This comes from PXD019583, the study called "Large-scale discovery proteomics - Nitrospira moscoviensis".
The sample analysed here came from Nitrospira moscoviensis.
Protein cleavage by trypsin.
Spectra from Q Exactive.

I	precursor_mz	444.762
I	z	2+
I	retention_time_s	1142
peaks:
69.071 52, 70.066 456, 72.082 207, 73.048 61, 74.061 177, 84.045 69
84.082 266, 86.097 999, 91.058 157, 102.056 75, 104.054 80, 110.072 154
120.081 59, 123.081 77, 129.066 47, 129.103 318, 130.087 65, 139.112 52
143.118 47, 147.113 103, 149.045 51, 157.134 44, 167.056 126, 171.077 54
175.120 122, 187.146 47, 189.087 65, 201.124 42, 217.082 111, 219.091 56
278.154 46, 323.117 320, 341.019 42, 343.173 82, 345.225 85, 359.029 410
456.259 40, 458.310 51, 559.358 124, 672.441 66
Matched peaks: immonium L/I at 86.097; a1 at 74.061; y5 at 559.358; y1 at 175.120; b2 at 217.082; y3 at 345.225; y6 at 672.441; a2 at 189.087; y4 at 458.310
Proposed sequence: TDITIGIR
Conf.: 0.99
Modifications: none; Molecular formula: C38H69N11O13; Monoisotopic mass: 887.5076 Da; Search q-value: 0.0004; Protein: Sulfatase-modifying factor enzyme-like domain-containing protein (NITMOv2_3647, A0A0K2GGS3); Residues: 284-291; Precursor neutral mass: 887.509 Da; Residues whose order the peaks leave open: T1-D2, G6-I7